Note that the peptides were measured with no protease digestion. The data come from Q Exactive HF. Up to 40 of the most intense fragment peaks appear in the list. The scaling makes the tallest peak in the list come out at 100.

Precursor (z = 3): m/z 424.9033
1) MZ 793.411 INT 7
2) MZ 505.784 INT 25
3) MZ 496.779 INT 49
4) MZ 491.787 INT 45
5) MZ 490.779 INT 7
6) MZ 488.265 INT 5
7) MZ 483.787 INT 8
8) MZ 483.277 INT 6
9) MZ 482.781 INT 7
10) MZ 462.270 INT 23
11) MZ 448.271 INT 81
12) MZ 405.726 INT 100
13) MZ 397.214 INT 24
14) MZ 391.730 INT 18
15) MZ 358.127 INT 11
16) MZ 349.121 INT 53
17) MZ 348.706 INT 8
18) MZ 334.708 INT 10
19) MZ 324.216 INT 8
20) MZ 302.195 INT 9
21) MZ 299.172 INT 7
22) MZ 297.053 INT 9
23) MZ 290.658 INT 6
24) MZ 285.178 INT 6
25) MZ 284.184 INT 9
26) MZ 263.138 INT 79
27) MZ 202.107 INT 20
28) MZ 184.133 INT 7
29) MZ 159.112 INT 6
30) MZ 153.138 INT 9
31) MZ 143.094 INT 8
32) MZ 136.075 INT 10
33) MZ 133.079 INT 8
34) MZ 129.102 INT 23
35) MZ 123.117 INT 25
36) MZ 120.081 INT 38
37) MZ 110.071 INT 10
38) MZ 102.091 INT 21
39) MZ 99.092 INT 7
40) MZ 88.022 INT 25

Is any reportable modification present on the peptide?
Nope.

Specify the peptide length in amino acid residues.
Number of residues: 10.

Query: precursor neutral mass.
It is 1271.688 Da, since (m/z − 1.00728) × 3 gives that value.

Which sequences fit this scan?
* RRHFVNLSPF (prob. 0.99)

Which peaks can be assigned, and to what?
405.726,b6++
263.138,y2
496.779,b8-H2O++
120.081,Imm-F
505.784,b8++
397.214,b6-NH3++
462.270,b7++
110.071,Imm-H
348.706,b5++
299.172,b4++
793.411,b6-NH3
290.658,b4-NH3++

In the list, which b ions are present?
b4, b5, b6, b7 and b8.

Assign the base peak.
It is b6++ at m/z 405.726: the first 6 residues (RRHFVN), charge 2+.

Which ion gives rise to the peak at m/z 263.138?
It is y2 at m/z 263.138: the last 2 residues (PF), charge 1+.

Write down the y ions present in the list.
y2.